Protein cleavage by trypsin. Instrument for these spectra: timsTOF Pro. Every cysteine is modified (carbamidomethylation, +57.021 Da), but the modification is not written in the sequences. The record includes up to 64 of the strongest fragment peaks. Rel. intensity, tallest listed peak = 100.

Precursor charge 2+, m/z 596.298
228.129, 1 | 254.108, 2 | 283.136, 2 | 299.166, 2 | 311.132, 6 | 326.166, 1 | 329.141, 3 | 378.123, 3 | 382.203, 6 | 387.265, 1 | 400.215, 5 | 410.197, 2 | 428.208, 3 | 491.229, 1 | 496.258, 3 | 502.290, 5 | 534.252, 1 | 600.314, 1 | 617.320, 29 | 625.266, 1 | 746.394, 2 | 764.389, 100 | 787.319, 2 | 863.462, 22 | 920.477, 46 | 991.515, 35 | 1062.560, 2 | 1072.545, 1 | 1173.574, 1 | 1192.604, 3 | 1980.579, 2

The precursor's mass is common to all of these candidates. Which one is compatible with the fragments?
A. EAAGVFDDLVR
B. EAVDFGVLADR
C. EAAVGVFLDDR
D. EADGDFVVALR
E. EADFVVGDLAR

(A)

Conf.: near certain
Fragment assignments: 254.108 [b3-H2O+]; 311.132 [b4-H2O+]; 329.141 [b4+]; 387.265 [y3+]; 400.215 [a5+]; 410.197 [b5-H2O+]; 428.208 [b5+]; 496.258 [y9++]; 502.290 [y4+]; 617.320 [y5+]; 746.394 [y6-H2O+]; 764.389 [y6+]; 787.319 [b8-H2O+]; 863.462 [y7+]; 920.477 [y8+]; 991.515 [y9+]; 1062.560 [y10+]